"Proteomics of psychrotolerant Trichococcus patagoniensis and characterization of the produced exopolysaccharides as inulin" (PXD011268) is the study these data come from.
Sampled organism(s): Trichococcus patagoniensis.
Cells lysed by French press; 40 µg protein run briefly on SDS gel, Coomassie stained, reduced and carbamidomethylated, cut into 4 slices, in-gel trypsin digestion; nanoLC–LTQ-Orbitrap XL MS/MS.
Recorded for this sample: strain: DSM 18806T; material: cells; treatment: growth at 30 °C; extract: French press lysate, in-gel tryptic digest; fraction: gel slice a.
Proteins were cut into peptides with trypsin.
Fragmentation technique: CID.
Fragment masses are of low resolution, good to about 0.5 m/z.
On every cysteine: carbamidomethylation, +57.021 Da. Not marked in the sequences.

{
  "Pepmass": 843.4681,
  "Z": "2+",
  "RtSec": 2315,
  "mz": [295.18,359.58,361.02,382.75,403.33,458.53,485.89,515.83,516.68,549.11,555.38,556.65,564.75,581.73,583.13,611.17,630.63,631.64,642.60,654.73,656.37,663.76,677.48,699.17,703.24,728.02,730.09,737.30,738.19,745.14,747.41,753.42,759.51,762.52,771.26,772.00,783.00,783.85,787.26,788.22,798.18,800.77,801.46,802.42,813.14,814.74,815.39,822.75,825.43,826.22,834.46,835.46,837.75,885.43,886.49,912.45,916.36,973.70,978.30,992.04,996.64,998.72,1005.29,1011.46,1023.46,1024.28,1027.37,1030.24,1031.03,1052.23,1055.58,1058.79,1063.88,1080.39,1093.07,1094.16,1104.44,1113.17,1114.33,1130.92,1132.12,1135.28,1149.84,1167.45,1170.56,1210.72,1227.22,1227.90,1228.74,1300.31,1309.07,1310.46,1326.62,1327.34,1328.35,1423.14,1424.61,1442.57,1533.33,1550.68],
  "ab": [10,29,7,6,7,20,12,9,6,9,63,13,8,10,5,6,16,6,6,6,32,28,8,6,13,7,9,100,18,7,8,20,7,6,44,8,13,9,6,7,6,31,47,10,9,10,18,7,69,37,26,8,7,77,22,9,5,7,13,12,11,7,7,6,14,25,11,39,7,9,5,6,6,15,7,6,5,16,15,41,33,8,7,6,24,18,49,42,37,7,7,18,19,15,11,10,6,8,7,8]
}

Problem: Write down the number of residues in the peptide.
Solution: It contains 16 residues.

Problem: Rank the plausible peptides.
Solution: VIFVGDGINDTPVLAR 0.99

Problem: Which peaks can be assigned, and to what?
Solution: 555.38 [y_5] | 656.37 [y_6] | 771.26 [y_7] | 885.43 [y_8] | 998.72 [y_9] | 1055.58 [y_10] | 1170.56 [y_11] | 1227.90 [y_12] | 1326.62 [y_13] | 663.76 [y_13^2] | 737.30 [y_14^2] | 801.46 [b_8] | 1030.24 [b_10] | 753.42 [y_7-H2O] | 1210.72 [b_12-H2O or y_12-NH3] | 834.46 [prec-H2O^2] | 802.42 [b_8 iso1] | 886.49 [y_8 iso1] | 1228.74 [y_12 iso1]

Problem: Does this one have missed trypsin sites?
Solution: Zero.

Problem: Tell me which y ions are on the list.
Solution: y5, y6, y7, y8, y9, y10, y11, y12, y13 and y14.